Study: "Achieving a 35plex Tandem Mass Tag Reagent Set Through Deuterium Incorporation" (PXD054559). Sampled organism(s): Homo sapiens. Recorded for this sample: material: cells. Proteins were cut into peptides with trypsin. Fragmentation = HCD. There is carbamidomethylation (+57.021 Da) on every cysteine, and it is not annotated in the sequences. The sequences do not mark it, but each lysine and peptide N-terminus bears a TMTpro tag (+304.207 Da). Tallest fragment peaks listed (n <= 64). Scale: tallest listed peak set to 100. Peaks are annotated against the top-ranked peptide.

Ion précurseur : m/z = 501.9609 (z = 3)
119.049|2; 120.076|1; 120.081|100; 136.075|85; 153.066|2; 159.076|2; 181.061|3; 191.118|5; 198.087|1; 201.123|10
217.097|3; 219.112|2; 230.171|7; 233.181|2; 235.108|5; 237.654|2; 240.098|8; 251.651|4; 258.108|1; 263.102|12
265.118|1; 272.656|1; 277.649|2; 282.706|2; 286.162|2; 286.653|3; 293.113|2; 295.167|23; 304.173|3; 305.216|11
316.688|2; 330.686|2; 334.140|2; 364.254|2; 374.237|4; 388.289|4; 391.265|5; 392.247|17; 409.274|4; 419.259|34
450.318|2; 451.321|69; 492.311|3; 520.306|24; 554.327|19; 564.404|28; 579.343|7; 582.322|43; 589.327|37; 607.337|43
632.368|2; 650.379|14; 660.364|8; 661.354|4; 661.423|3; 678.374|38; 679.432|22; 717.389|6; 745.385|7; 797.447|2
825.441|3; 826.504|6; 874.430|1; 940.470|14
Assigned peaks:
* 451.32 = y1
* 564.40 = y2
* 282.71 = y2++
* 679.43 = y3
* 826.50 = y4
* 392.25 = b1
* 520.31 = b2
* 607.34 = b3
* 678.37 = b4
* 825.44 = b5
* 940.47 = b6
* 661.42 = y3-H2O
* 589.33 = b3-H2O
* 660.36 = b4-H2O
* 661.35 = b4-NH3
* 364.25 = a1
* 492.31 = a2
* 579.34 = a3
* 650.38 = a4
* 797.45 = a5
* 159.08 = SA internal
* 191.12 = AF-CO internal
* 219.11 = AF internal
* 235.11 = FD-CO internal
* 263.10 = FD internal
* 334.14 = AFD internal
* 120.08 = immonium F
* 305.22 = cleaved tag
Suggested sequence: SQSAFDLK
Confidence: 0.99
Elemental formula: C55[13C]14H112N12[15N]4O20
Calculated mass: 1502.8590 Da
Mass error: +1.2 ppm
Explained intensity: 61%
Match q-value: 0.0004
Precursor neutral mass: 1502.861 Da